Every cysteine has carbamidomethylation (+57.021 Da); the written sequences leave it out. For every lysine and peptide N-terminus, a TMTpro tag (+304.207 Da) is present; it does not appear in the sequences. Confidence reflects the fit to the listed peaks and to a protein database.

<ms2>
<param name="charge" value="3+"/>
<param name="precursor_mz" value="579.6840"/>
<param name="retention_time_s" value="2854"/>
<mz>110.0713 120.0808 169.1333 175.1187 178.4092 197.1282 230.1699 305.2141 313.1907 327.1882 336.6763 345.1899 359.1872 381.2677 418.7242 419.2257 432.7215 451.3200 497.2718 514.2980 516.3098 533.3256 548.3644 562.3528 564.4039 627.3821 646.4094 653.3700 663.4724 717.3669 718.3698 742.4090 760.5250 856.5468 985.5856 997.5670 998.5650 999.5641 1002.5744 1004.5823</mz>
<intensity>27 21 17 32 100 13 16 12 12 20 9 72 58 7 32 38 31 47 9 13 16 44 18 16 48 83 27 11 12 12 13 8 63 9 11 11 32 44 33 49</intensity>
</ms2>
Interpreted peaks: y4 760.5250; b3(2+) 359.1872; y2 564.4039; y1 451.3200; b4(2+) 432.7215; H immonium 110.0713; F immonium 120.0808; b2-64 516.3098; tag ion 305.2141; b3 717.3669; y3 663.4724; b3-64 653.3700
Candidate: M(ox)QHFLPVLK (confidence 0.99)
Modifications: oxidation on M1; Theoretical neutral mass: 1736.0304 Da; Precursor mass error: -0.1 ppm; Share of listed intensity explained: 31%; Bonds covered: 6 of 8; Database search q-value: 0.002; Source protein: Importin-7 (IPO7, O95373)

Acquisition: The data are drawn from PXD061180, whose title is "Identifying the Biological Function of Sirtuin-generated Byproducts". Source organism: Homo sapiens. Sample details: strain: HCT116; material: cell lysate; extract: soluble fraction after 48-58 °C heat gradient; multiplexed treatments: water control, O-acetyl-ADP-ribose, ADP-ribose, nicotinamide, NAD, AMP (1 mM each). Proteins were subjected to digestion with trypsin. For these measurements the instrument was Orbitrap Fusion Lumos and fragmentation was done by HCD.